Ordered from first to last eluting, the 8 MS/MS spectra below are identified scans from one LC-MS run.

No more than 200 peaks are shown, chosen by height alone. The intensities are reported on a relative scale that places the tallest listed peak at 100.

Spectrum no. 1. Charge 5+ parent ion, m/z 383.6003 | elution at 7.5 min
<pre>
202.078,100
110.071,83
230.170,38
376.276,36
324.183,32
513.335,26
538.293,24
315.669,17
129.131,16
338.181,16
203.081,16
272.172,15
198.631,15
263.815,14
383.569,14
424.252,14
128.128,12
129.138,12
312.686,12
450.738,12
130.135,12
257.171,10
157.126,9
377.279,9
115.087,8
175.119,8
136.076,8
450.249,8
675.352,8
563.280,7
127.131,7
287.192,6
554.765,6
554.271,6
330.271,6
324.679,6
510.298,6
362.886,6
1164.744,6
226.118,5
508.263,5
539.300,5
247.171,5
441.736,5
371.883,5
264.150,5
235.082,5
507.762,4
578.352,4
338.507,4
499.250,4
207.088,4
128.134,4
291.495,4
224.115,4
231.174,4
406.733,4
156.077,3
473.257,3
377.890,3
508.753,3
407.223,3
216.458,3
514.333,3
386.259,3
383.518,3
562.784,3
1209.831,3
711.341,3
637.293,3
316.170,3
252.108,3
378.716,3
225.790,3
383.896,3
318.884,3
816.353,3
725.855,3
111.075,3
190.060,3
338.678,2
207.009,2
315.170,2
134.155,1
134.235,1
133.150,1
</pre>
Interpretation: (tmt)-GHNHPQN(deam)SGNQHK(tmt)
ID confidence: good
Runners-up: (tmt)-GHNHPQNSGN(deam)QHK(tmt), speculative
Molecular formula: C74[13C]8H126N26[15N]2O25; Theoretical neutral mass: 1912.9658 Da; Error: -0.4 ppm
Fragment matches (best match): 376.276 y1; 513.335 y2; 257.171 y2^2; 406.733 y5^2; 450.249 y6^2; 507.762 y7^2; 287.192 b1; 424.252 b2; 538.293 b3; 675.352 b4; 338.181 b4^2; 225.790 b4^3; 450.738 b6^2; 637.293 b10^2; 312.686 y3-NH3^2; 562.784 y8-H2O^2; 563.280 y8-NH3^2; 510.298 a3; 224.115 HN-CO internal; 226.118 PQ internal; 252.108 HN internal; 110.071 immonium H; 230.170 cleaved tag; 127.131 reporter; 128.128 reporter; 128.134 reporter; 129.131 reporter; 129.138 reporter; 130.135 reporter; 111.075 immonium H M+1; 231.174 cleaved tag M+1; 377.279 y1 M+1; 508.263 y7^2 M+1; 539.300 b3 M+1

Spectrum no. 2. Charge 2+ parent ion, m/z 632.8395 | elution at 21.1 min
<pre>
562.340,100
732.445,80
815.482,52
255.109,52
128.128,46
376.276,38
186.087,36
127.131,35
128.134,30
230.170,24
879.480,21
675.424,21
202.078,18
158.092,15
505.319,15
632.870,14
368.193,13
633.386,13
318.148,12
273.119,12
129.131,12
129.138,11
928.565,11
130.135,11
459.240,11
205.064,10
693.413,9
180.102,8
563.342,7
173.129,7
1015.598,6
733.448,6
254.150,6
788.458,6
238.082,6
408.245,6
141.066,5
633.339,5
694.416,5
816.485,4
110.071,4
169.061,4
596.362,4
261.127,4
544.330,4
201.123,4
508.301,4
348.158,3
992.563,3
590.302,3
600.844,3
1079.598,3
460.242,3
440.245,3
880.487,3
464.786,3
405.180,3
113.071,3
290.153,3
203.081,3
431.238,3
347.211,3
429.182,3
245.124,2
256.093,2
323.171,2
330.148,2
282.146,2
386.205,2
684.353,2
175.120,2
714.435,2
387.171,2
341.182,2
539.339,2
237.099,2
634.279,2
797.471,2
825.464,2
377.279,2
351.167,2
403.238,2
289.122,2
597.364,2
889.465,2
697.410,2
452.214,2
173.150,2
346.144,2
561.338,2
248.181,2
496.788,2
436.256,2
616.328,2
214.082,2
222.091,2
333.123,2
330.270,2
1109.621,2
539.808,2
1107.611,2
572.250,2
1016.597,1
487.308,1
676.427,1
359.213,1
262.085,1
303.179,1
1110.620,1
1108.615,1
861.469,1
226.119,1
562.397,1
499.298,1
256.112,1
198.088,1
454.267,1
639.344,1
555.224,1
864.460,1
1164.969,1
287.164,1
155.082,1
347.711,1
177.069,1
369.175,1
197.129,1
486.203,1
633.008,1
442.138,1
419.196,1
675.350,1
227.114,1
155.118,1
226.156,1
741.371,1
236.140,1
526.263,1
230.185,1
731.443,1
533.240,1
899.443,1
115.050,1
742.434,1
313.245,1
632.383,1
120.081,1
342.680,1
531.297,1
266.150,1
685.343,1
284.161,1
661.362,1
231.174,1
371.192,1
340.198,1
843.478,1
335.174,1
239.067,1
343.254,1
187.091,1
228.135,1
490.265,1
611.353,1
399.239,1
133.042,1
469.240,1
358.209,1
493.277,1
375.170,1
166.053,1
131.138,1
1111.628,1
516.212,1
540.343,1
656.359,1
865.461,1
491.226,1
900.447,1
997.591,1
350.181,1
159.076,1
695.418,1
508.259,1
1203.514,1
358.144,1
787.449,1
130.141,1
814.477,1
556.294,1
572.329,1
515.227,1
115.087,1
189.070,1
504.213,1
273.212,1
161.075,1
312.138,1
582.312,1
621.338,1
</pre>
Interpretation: NASIM(ox)GLGEK(tmt)
ID confidence: firm
Molecular formula: C50[13C]4H94N13[15N]O18S; Theoretical neutral mass: 1263.6696 Da; Error: -4.1 ppm
Fragment matches: 376.276 y1; 505.319 y2; 562.340 y3; 675.424 y4; 732.445 y5; 879.480 y6; 440.245 y6^2; 992.563 y7; 496.788 y7^2; 1079.598 y8; 186.087 b2; 273.119 b3; 386.205 b4; 533.240 b5; 487.308 y2-H2O; 544.330 y3-H2O; 714.435 y5-H2O; 358.209 y5-NH3^2; 815.482 y6-CH4SO; 861.469 y6-H2O; 408.245 y6-CH4SO^2; 431.238 y6-H2O^2; 928.565 y7-CH4SO; 464.786 y7-CH4SO^2; 1015.598 y8-CH4SO; 531.297 y8-H2O^2; 169.061 b2-NH3; 255.109 b3-H2O; 256.093 b3-NH3; 368.193 b4-H2O; 369.175 b4-NH3; 469.240 b5-CH4SO; 515.227 b5-H2O; 516.212 b5-NH3; 526.263 b6-CH4SO; 572.250 b6-H2O; 639.344 b7-CH4SO; 158.092 a2; 245.124 a3; 600.844 prec-CH4SO^2; 141.066 AS-H2O internal; 159.076 AS internal; 173.129 SI-CO internal; 177.069 M(ox)G-CO internal; 201.123 SI internal; 205.064 M(ox)G internal; 228.135 GLG internal; 261.127 IM(ox) internal; 318.148 IM(ox)G internal; 330.148 SIM(ox)-H2O internal; 348.158 SIM(ox) internal; 375.170 M(ox)GLG internal; 405.180 SIM(ox)G internal; 419.196 ASIM(ox) internal; 230.170 cleaved tag; 127.131 reporter; 128.128 reporter; 128.134 reporter; 129.131 reporter; 129.138 reporter; 130.135 reporter; 130.141 reporter; 131.138 reporter; 187.091 b2 M+1; 231.174 cleaved tag M+1; 256.112 b3-H2O M+1; 377.279 y1 M+1; 563.342 y3 M+1; 676.427 y4 M+1; 733.448 y5 M+1; 816.485 y6-CH4SO M+1; 880.487 y6 M+1; 1016.597 y8-CH4SO M+1

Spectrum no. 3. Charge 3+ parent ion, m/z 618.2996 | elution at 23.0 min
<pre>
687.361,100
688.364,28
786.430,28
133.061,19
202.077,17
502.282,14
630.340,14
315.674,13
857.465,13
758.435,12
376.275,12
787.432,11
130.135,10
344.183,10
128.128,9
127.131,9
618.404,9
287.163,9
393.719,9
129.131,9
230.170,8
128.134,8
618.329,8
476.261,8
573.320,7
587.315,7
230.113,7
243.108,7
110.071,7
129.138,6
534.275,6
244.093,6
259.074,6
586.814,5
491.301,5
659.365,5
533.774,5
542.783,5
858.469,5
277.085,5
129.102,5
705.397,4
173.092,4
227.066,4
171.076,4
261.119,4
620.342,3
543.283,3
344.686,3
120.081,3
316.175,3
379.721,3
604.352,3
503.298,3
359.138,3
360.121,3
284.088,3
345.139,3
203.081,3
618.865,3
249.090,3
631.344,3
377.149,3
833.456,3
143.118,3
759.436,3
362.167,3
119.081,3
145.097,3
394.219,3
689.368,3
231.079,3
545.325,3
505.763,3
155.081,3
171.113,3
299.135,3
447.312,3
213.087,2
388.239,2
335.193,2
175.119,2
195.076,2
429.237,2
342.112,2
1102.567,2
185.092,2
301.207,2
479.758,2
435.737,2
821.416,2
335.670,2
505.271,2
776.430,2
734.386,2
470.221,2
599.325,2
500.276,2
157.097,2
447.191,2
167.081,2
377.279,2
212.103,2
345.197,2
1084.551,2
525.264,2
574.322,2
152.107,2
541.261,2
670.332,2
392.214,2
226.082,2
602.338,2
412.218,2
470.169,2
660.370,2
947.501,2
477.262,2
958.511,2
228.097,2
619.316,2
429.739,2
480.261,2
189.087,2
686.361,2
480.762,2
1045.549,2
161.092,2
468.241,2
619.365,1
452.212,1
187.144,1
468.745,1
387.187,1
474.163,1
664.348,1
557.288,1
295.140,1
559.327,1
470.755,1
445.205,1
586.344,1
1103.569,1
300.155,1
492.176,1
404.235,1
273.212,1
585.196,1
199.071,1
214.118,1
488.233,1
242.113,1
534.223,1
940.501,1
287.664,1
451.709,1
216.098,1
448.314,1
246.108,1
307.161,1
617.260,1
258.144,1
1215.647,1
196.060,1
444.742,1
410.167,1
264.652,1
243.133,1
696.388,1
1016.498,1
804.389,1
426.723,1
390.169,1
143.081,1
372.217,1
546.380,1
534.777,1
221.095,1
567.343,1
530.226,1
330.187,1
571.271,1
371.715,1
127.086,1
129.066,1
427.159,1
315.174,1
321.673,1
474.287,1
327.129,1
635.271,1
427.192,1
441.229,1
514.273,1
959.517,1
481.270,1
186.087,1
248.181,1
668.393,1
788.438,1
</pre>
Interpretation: (tmt)-ASNAGGVATSGLEM(ox)TQN
ID confidence: firm
Molecular formula: C71[13C]4H126N21[15N]O30S; Theoretical neutral mass: 1851.8835 Da; Error: -3.5 ppm
Fragment matches: 133.061 y1; 261.119 y2; 362.167 y3; 301.207 b1; 388.239 b2; 502.282 b3; 573.320 b4; 630.340 b5; 687.361 b6; 786.430 b7; 857.465 b8; 958.511 b9; 1045.549 b10; 1102.567 b11; 1215.647 b12; 243.108 y2-H2O; 244.093 y2-NH3; 345.139 y3-NH3; 445.205 y4-CH4SO; 492.176 y4-NH3; 670.332 b6-NH3; 940.501 b9-H2O; 1084.551 b11-H2O; 273.212 a1; 474.287 a3; 545.325 a4; 659.365 a6; 758.435 a7; 129.066 AG internal; 129.102 GV-CO internal; 143.118 VA-CO internal; 145.097 AT-CO internal; 155.081 AT-H2O internal; 157.097 GV internal; 161.092 TS-CO internal; 171.076 TS-H2O internal; 171.113 VA internal; 173.092 AT internal; 186.087 NA internal; 189.087 TS internal; 212.103 TQ-H2O internal; 214.118 GGV internal; 221.095 M(ox)T-CO internal; 228.097 TSG-H2O internal; 230.113 TQ internal; 231.079 M(ox)T-H2O internal; 243.133 LE internal; 246.108 TSG internal; 249.090 M(ox)T internal; 258.144 SGL internal; 259.074 EM(ox)-H2O internal; 277.085 EM(ox) internal; 300.155 GLE internal; 359.138 M(ox)TQ-H2O internal; 377.149 M(ox)TQ internal; 387.187 SGLE internal; 390.169 LEM(ox) internal; 447.191 GLEM(ox) internal; 230.170 cleaved tag; 127.131 reporter; 128.128 reporter; 128.134 reporter; 129.131 reporter; 129.138 reporter; 130.135 reporter; 574.322 b4 M+1; 631.344 b5 M+1; 660.370 a6 M+1; 688.364 b6 M+1; 689.368 b6 M+2; 759.436 a7 M+1; 787.432 b7 M+1; 788.438 b7 M+2; 858.469 b8 M+1; 959.517 b9 M+1; 1103.569 b11 M+1

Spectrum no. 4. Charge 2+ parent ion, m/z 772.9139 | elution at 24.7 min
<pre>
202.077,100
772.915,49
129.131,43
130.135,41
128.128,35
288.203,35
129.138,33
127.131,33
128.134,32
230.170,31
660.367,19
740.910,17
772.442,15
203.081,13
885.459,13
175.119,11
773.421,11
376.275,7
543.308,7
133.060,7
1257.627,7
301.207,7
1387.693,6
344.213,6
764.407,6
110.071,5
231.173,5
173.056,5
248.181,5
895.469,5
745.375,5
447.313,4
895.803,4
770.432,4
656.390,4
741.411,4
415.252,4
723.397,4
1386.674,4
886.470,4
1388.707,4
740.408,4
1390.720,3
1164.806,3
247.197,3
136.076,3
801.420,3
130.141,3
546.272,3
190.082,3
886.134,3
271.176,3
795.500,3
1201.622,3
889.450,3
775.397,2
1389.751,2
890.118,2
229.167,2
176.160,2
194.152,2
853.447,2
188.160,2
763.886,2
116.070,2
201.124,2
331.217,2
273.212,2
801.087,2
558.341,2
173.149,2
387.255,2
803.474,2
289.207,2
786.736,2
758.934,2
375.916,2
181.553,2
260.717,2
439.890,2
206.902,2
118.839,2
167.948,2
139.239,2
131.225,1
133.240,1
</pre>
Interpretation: (tmt)-NAQINN(deam)GISDLR
ID confidence: firm
Molecular formula: C61[13C]4H110N19[15N]O23; Theoretical neutral mass: 1543.8157 Da; Error: -1.6 ppm
Fragment matches: 175.119 y1; 288.203 y2; 660.367 y6; 775.397 y7; 889.450 y8; 1201.622 y11; 344.213 b1; 415.252 b2; 543.308 b3; 656.390 b4; 770.432 b5; 885.459 b6; 1257.627 b10; 271.176 y2-NH3; 387.255 a2; 764.407 prec-NH3^2; 772.915 prec^2; 230.170 cleaved tag; 127.131 reporter; 128.128 reporter; 128.134 reporter; 129.131 reporter; 129.138 reporter; 130.135 reporter; 130.141 reporter; 231.173 cleaved tag M+1; 289.207 y2 M+1; 773.421 prec^2 M+1; 886.470 b6 M+1

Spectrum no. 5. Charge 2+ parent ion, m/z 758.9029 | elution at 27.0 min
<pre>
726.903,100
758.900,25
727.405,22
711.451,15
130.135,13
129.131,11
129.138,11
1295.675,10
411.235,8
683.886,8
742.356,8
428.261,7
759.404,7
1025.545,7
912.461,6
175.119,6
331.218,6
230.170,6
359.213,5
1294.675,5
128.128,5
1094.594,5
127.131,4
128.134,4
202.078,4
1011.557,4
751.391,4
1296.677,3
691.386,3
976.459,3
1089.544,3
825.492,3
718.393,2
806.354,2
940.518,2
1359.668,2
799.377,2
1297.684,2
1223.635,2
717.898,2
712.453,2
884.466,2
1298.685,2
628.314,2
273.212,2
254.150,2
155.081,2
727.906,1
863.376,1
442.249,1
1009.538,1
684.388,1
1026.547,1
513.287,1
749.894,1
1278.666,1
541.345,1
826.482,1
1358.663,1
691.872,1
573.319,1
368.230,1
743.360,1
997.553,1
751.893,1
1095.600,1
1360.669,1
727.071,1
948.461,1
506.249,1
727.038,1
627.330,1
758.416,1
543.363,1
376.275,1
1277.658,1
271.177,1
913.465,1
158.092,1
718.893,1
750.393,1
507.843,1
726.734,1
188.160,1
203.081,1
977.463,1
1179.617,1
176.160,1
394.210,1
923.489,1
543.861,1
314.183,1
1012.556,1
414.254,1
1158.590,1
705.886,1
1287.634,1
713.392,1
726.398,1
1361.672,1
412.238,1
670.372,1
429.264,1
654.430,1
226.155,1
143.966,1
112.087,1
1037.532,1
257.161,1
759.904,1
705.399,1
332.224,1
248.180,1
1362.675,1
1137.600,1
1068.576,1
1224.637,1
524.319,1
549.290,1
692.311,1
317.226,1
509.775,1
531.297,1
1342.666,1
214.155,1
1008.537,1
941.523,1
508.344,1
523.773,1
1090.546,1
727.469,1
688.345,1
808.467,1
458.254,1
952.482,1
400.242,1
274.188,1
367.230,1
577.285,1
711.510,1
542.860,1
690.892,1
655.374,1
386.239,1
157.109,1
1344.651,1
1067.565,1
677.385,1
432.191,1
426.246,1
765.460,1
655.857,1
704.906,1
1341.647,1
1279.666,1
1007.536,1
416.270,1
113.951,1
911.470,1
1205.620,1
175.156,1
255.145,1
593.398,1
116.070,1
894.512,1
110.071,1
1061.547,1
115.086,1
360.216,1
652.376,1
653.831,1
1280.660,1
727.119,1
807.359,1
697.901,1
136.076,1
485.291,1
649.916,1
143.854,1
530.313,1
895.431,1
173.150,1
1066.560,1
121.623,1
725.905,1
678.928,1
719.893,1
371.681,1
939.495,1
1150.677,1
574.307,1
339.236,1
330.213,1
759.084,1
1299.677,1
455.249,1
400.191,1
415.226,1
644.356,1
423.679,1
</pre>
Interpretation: (tmt)-EM(ox)ANN(deam)GLIPGVR
ID confidence: good
Molecular formula: C61[13C]4H110N17[15N]O21S; Theoretical neutral mass: 1515.7918 Da; Error: -0.4 ppm
Fragment matches: 175.119 y1; 274.188 y2; 428.261 y4; 541.345 y5; 654.430 y6; 711.451 y7; 826.482 y8; 940.518 y9; 1011.557 y10; 1158.590 y11; 359.213 b1; 506.249 b2; 577.285 b3; 806.354 b5; 863.376 b6; 976.459 b7; 1089.544 b8; 157.109 y1-H2O; 158.092 y1-NH3; 257.161 y2-NH3; 314.183 y3-NH3; 411.235 y4-NH3; 524.319 y5-NH3; 923.489 y9-NH3; 1094.594 y11-CH4SO; 442.249 b2-CH4SO; 513.287 b3-CH4SO; 627.330 b4-CH4SO; 742.356 b5-CH4SO; 799.377 b6-CH4SO; 912.461 b7-CH4SO; 1025.545 b8-CH4SO; 1179.617 b10-CH4SO; 331.218 a1; 549.290 a3; 948.461 a7; 1061.547 a8; 726.903 prec-CH4SO^2; 749.894 prec-H2O^2; 758.900 prec^2; 254.150 PGV internal; 112.087 immonium R-NH3; 230.170 cleaved tag; 127.131 reporter; 128.128 reporter; 128.134 reporter; 129.131 reporter; 129.138 reporter; 130.135 reporter; 332.224 a1 M+1; 360.216 b1 M+1; 412.238 y4-NH3 M+1; 429.264 y4 M+1; 712.453 y7 M+1; 743.360 b5-CH4SO M+1; 750.393 prec-H2O^2 M+1; 759.404 prec^2 M+1; 759.904 prec^2 M+2; 807.359 b5 M+1; 913.465 b7-CH4SO M+1; 941.523 y9 M+1; 977.463 b7 M+1; 1012.556 y10 M+1; 1026.547 b8-CH4SO M+1; 1090.546 b8 M+1; 1095.600 y11-CH4SO M+1

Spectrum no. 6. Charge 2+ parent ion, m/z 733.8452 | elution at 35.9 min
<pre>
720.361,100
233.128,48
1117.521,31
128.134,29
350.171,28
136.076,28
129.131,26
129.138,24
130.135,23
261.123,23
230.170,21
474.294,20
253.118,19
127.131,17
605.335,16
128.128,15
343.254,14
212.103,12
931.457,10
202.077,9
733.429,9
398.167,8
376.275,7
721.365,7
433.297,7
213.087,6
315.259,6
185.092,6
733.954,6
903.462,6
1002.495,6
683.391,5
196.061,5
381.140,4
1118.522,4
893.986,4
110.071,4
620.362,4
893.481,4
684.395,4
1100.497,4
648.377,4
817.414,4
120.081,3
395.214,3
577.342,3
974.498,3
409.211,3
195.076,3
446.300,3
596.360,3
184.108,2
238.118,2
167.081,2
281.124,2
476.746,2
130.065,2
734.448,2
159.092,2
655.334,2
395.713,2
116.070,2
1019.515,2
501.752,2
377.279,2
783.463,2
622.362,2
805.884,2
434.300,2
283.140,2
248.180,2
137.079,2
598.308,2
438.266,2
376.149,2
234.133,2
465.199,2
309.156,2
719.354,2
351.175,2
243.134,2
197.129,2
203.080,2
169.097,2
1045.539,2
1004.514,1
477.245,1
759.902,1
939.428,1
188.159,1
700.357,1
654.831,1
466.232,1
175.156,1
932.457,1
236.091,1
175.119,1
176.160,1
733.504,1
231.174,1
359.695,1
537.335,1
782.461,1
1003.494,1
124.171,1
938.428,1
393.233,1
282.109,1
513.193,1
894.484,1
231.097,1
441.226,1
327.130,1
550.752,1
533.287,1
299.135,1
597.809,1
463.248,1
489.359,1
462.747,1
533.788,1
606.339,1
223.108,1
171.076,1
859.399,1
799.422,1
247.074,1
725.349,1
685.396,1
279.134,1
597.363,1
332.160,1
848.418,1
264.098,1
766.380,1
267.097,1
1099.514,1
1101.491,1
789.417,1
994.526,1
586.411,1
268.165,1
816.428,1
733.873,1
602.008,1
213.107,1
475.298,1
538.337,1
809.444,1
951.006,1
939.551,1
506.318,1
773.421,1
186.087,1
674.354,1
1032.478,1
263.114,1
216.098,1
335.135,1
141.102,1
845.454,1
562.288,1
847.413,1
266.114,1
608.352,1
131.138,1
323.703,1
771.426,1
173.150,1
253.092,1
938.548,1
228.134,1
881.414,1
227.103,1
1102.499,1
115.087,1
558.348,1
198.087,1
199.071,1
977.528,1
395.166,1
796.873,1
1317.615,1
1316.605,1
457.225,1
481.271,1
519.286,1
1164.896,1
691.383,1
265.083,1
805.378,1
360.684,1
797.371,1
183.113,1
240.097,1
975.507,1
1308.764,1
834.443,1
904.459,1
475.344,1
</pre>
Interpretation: (tmt)-LMMDPNADPYA
ID confidence: firm
Molecular formula: C61[13C]4H100N13[15N]O20S2; Theoretical neutral mass: 1465.6784 Da; Error: -1.8 ppm
Fragment matches: 253.118 y2; 350.171 y3; 465.199 y4; 343.254 b1; 474.294 b2; 605.335 b3; 720.361 b4; 817.414 b5; 931.457 b6; 1002.495 b7; 1117.521 b8; 332.160 y3-H2O; 1099.514 b8-H2O; 1100.497 b8-NH3; 315.259 a1; 446.300 a2; 577.342 a3; 789.417 a5; 903.462 a6; 974.498 a7; 184.108 PN-CO internal; 185.092 DP-CO internal; 186.087 NA internal; 212.103 PN internal; 213.087 DP internal; 233.128 PY-CO internal; 247.074 MD internal; 261.123 PY internal; 283.140 PNA internal; 327.130 DPN internal; 376.149 DPY internal; 398.167 DPNA internal; 136.076 immonium Y; 230.170 cleaved tag; 127.131 reporter; 128.128 reporter; 128.134 reporter; 129.131 reporter; 129.138 reporter; 130.135 reporter; 131.138 reporter; 137.079 immonium Y M+1; 213.107 PN internal M+1; 231.174 cleaved tag M+1; 234.133 PY-CO internal M+1; 351.175 y3 M+1; 475.298 b2 M+1; 606.339 b3 M+1; 721.365 b4 M+1; 904.459 a6 M+1; 932.457 b6 M+1; 975.507 a7 M+1; 1003.494 b7 M+1; 1101.491 b8-NH3 M+1; 1102.499 b8-NH3 M+2; 1118.522 b8 M+1

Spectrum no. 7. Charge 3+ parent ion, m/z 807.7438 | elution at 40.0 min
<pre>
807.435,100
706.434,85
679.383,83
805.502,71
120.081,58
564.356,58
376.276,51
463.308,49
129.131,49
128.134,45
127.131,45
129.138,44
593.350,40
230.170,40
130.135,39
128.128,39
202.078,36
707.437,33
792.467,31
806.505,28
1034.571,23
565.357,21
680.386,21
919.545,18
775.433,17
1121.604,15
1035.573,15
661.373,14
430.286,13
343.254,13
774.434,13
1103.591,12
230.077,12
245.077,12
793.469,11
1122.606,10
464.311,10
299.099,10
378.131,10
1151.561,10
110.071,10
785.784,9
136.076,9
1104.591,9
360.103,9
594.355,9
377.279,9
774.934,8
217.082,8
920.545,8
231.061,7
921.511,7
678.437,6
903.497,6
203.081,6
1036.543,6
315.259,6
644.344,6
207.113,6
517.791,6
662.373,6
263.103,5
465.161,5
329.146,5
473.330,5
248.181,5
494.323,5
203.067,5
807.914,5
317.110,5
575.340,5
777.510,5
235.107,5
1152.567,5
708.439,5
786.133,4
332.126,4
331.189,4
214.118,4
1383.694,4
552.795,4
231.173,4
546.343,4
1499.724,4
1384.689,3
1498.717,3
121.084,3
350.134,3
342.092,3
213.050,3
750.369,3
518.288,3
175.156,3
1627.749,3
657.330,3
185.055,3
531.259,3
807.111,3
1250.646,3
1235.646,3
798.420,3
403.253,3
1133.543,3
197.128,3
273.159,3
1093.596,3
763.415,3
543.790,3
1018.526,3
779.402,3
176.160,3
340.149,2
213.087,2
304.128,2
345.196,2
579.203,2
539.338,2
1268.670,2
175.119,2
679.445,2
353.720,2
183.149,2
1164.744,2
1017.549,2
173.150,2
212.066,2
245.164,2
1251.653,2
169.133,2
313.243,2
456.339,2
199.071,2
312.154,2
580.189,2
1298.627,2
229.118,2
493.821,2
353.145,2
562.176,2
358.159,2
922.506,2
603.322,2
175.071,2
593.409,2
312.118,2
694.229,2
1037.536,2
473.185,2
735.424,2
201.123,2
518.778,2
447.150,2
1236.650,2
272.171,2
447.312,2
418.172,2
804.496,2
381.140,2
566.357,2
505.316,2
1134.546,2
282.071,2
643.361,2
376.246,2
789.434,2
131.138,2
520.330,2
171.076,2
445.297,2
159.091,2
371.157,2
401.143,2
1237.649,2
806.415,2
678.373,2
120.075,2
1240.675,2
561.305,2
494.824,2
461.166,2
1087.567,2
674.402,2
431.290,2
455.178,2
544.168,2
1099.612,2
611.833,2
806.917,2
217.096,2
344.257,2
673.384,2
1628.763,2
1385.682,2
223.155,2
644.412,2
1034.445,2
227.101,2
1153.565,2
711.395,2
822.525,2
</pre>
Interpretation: (tmt)-ISYLVNDSFDDELDTSK(tmt) picked at isotope +2
ID confidence: good
Molecular formula: C101[13C]8H169N21[15N]2O38; Theoretical neutral mass: 2418.2208 Da
Fragment matches: 376.276 y1; 463.308 y2; 564.356 y3; 679.383 y4; 792.467 y5; 921.511 y6; 1036.543 y7; 1151.561 y8; 1298.627 y9; 343.254 b1; 430.286 b2; 593.350 b3; 706.434 b4; 805.502 b5; 919.545 b6; 1034.571 b7; 1121.604 b8; 1268.670 b9; 1383.694 b10; 1498.717 b11; 445.297 y2-H2O; 223.155 y2-H2O^2; 546.343 y3-H2O; 661.373 y4-H2O; 331.189 y4-H2O^2; 775.433 y5-NH3; 903.497 y6-H2O; 1018.526 y7-H2O; 1133.543 y8-H2O; 575.340 b3-H2O; 1017.549 b7-NH3; 1103.591 b8-H2O; 315.259 a1; 678.437 a4; 777.510 a5; 1240.675 a9; 175.071 DS-CO internal; 185.055 DS-H2O internal; 199.071 DT-H2O internal; 201.123 LD-CO internal; 203.067 DS internal; 207.113 SF-CO internal; 214.118 VN internal; 217.082 DT internal; 217.096 SF-H2O internal; 229.118 LD internal; 230.077 ND internal; 231.061 DD internal; 235.107 SF internal; 245.077 DE internal; 263.103 FD internal; 299.099 NDS-H2O internal; 317.110 NDS internal; 329.146 VND internal; 332.126 DSF-H2O internal; 340.149 DEL-H2O internal; 342.092 DDE-H2O internal; 350.134 DSF internal; 358.159 DEL internal; 360.103 DDE internal; 378.131 FDD internal; 465.161 DSFD internal; 473.185 DDEL internal; 120.081 immonium F; 136.076 immonium Y; 230.170 cleaved tag; 127.131 reporter; 128.128 reporter; 128.134 reporter; 129.131 reporter; 129.138 reporter; 130.135 reporter; 131.138 reporter; 121.084 immonium F M+1; 231.173 cleaved tag M+1; 344.257 b1 M+1; 377.279 y1 M+1; 431.290 b2 M+1; 464.311 y2 M+1; 565.357 y3 M+1; 566.357 y3 M+2; 594.355 b3 M+1; 662.373 y4-H2O M+1; 679.445 a4 M+1; 680.386 y4 M+1; 707.437 b4 M+1; 708.439 b4 M+2; 793.469 y5 M+1; 806.505 b5 M+1; 920.545 b6 M+1; 922.506 y6 M+1; 1035.573 b7 M+1; 1104.591 b8-H2O M+1; 1122.606 b8 M+1; 1134.546 y8-H2O M+1; 1152.567 y8 M+1; 1153.565 y8 M+2; 1384.689 b10 M+1; 1385.682 b10 M+2; 1499.724 b11 M+1

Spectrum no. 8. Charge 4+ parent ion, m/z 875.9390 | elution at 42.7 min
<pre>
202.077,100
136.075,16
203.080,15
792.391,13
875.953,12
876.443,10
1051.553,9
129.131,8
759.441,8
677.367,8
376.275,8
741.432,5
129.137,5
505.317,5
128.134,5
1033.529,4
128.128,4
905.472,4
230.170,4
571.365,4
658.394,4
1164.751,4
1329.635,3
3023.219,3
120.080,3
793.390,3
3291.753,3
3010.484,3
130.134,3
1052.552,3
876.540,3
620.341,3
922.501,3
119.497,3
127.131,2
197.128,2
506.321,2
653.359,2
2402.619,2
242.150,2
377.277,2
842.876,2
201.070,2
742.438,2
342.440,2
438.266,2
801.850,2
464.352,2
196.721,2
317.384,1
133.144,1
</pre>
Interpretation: (tmt)-DLLSTYEYDGDNSPVIQGSALGALN(deam)GDEK(tmt)
ID confidence: good
Molecular formula: C146[13C]8H240N34[15N]2O56; Theoretical neutral mass: 3499.7248 Da; Error: +0.6 ppm
Fragment matches: 376.275 y1; 505.317 y2; 620.341 y3; 677.367 y4; 792.391 y5; 905.472 y6; 1033.529 y8; 571.365 b3; 658.394 b4; 759.441 b5; 922.501 b6; 1051.553 b7; 1329.635 b9; 741.432 b5-H2O; 242.150 ALG internal; 438.266 PVIQ internal; 136.075 immonium Y; 230.170 cleaved tag; 127.131 reporter; 128.128 reporter; 128.134 reporter; 129.131 reporter; 129.137 reporter; 130.134 reporter; 377.277 y1 M+1; 506.321 y2 M+1; 742.438 b5-H2O M+1; 793.390 y5 M+1; 1052.552 b7 M+1

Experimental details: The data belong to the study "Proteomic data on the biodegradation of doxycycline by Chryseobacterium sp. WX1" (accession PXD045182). This one is from Chryseobacterium sp. P567. Experimental condition: strain: WX1; material: cells; time: 24 h; medium: doxycycline degradation medium. The digest was prepared with trypsin. Recorded with HCD fragmentation (instrument: Orbitrap Exploris 480).